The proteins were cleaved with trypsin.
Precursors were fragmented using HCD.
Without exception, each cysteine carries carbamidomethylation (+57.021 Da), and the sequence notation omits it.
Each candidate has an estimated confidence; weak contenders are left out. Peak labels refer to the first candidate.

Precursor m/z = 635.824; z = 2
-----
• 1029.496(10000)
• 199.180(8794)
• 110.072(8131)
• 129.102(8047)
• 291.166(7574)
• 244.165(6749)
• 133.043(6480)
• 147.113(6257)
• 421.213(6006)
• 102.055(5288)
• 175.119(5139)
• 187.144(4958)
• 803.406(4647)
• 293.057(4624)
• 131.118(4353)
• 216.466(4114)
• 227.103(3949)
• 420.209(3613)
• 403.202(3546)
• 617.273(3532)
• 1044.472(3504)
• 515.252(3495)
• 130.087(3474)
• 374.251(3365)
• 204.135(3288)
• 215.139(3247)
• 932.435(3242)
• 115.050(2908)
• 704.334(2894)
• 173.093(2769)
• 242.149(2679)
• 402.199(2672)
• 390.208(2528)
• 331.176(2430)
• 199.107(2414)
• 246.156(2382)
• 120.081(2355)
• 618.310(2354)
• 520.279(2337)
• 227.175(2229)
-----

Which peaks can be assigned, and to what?
y1 +R = 175.119; y3 +SQ = 390.208; y6 +QAD = 704.334; y7 +V = 803.406; y7++ = 402.199; y8 +E = 932.435; y9 +P = 1029.496; y9++ = 515.252; b2 +LQ = 242.149; imm E = 102.055

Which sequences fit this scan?
* LQPEVQADSQR, probability 0.99

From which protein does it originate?
FAS associated factor 1 (EmuJ_000173800, A0A087W0D8), residues 591 to 601.

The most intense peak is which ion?
You are looking at y9 at m/z 1029.496, which corresponds to the last 9 residues (PEVQADSQR), charge 1+.

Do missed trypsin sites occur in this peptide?
Count: 0.